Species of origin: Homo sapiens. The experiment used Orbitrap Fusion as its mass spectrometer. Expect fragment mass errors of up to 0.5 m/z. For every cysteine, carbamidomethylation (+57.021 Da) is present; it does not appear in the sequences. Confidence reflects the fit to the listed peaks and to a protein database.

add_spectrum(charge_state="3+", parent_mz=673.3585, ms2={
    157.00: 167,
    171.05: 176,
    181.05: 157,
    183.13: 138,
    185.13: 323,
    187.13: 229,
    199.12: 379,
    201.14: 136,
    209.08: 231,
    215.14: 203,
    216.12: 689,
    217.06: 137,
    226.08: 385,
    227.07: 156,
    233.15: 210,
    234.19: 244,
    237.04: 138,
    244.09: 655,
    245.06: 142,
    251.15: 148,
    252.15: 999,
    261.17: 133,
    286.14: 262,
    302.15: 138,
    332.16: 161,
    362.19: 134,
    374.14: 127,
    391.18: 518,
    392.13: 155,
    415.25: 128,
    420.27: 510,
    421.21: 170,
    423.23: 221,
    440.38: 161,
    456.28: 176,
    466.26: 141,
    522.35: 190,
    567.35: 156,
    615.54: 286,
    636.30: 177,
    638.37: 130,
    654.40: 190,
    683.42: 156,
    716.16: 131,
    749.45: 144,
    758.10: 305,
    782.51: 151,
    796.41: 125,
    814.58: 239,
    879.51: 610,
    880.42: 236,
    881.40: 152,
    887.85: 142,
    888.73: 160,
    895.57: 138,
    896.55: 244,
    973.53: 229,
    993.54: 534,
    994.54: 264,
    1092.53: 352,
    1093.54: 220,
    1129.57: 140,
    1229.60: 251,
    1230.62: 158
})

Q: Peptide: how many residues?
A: Its length is 18 residues.

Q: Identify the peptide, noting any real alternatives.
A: NEFITLAHVNPQSFPAPK(+8)
Estimated confidence: 0.99

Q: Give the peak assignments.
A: 216.12 = a2 | 226.08 = b2-H2O | 234.19 = y2-H2O | 244.09 = b2 | 252.15 = y2 | 374.14 = b3-NH3 | 391.18 = b3 | 392.13 = b3 isotope | 420.27 = y4 | 421.21 = y4 isotope | 440.38 = y8(2+) | 567.35 = y5 | 615.54 = y11(2+) | 654.40 = y6 | 758.10 = y14(2+) | 782.51 = y7 | 814.58 = y15(2+) | 879.51 = y8 | 880.42 = y8 isotope | 887.85 = y16(2+) | 993.54 = y9 | 994.54 = y9 isotope | 1092.53 = y10 | 1093.54 = y10 isotope | 1229.60 = y11 | 1230.62 = y11 isotope